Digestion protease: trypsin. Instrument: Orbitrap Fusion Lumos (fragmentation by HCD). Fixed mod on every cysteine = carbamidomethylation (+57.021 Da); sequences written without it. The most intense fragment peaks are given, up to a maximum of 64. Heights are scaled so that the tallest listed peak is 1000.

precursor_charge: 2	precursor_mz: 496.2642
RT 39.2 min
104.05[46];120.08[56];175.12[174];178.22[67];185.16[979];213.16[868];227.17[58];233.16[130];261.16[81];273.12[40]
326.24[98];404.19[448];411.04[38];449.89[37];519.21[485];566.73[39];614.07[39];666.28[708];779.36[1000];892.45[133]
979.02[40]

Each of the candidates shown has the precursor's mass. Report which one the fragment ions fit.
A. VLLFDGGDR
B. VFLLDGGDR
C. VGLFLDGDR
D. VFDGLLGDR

Pick A, VLLFDGGDR.

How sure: 0.99
Assigned peaks:
779.36	y7
185.16	a2
213.16	b2
666.28	y6
519.21	y5
404.19	y4
175.12	y1
892.45	y8
233.16	int. LF-CO
326.24	b3
261.16	int. LF
227.17	int. LL
120.08	immonium F
273.12	y2-NH3